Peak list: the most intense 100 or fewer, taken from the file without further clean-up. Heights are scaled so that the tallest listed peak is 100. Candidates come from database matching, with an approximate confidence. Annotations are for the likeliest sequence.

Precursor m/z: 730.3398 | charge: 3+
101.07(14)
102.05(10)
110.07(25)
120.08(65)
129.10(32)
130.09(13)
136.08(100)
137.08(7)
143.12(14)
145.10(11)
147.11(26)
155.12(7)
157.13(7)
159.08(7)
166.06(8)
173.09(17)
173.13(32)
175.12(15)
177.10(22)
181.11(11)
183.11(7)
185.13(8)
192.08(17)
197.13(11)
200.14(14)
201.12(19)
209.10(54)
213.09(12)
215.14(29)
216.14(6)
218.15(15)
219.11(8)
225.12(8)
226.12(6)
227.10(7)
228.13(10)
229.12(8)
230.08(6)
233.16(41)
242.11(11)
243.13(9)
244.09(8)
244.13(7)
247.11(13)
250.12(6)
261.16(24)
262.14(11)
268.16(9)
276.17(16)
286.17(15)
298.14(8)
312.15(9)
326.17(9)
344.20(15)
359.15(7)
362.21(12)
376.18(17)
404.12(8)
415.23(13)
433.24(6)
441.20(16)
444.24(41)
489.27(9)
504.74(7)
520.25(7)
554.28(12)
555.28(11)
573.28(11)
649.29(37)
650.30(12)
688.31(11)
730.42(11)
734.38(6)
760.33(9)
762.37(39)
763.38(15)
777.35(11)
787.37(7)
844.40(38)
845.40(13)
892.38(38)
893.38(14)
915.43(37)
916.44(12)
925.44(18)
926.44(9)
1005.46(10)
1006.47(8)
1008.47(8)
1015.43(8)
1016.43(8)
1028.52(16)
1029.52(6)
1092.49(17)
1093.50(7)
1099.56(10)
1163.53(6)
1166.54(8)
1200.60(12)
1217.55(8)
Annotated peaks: 147.11 is y1; 262.14 is y2; 376.18 is y3; 489.27 is y4; 777.35 is y6; 892.38 is y7; 1005.46 is y8; 1092.49 is y9; 1163.53 is y10; 209.10 is b2; 520.25 is b5; 649.29 is b6; 762.37 is b7; 925.44 is b8; 129.10 is y1-18; 130.09 is y1-17; 244.13 is y2-18; 359.15 is y3-17; 760.33 is y6-17; 1008.47 is b9-18; 504.74 is b9-18^2+; 1166.54 is b11-18; 181.11 is a2; 734.38 is a7; 312.15 is int PDV; 404.12 is int DQC[Carbamidomethyl]; 441.20 is int PDVE; 554.28 is int PDVEL; 101.07 is Imm-Q; 102.05 is Imm-E; 110.07 is Imm-H; 136.08 is Imm-Y; 137.08 is Imm-Y isotope; 650.30 is b6 isotope; 763.38 is b7 isotope; 893.38 is y7 isotope; 926.44 is b8 isotope; 1006.47 is y8 isotope; 1093.50 is y9 isotope
Proposed sequence: AHPDVELYTASIDQC[Carbamidomethyl]LNDK
Confidence: confident
Mods: carbamidomethylation on C15
Monoisotopic mass: 2188.0106 Da
Precursor mass error: -6.0 ppm
Intensity explained: 44%
Apparently also in the isolation window: FLTALAGVDEPEAK [z=2] - 218.15 is y2; 261.16 is b2; 362.21 is b3; 433.24 is b4; 444.24 is y4; 573.28 is y5; 688.31 is y6; 787.37 is y7; 844.40 is y8; 915.43 is y9; 1028.52 is y10; 1099.56 is y11; 1200.60 is y12

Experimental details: Enzyme: trypsin. How were the spectra acquired? On Q Exactive HF, using HCD.